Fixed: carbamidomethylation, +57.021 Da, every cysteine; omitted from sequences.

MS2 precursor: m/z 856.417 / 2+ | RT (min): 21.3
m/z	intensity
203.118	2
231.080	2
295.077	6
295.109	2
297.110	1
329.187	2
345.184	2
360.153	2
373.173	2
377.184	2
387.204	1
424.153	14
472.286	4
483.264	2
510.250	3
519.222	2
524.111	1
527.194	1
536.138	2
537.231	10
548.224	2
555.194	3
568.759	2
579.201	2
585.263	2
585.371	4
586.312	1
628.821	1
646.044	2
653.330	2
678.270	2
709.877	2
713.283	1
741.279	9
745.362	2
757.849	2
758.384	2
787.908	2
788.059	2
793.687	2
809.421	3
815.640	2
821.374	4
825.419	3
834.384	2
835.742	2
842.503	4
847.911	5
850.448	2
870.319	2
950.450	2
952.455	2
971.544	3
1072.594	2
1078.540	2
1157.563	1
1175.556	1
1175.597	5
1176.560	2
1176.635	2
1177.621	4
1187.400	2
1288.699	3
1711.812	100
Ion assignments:
| m/z | ion |
|---|---|
| 472.286 | y4 |
| 585.371 | y5 |
| 842.503 | y8 |
| 971.544 | y9 |
| 295.077 | b2 |
| 555.194 | b4 |
| 741.279 | b5 |
| 870.319 | b6 |
| 231.080 | b2-64 |
| 527.194 | a4 |
| 847.911 | p-17(2+) |
| 1711.812 | p |
Sequences that fit:
1. M(ox)M(ox)PYWEGTVLPSLR - likely, 70%
2. M(ox)FEIPDIQLNQYGK - unlikely, 5%
3. something unlisted - unlikely, 25%

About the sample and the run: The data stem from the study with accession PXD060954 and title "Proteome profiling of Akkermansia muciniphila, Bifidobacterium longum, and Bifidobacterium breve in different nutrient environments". Sample from Akkermansia muciniphila ATCC BAA-835. Sample conditions: strain: ATCC BAA-835; treatment: monoculture; medium: BHI base medium; material: cell pellet; time: 24 h. The peptides result from digestion with trypsin. Mass spectrometer: timsTOF Pro.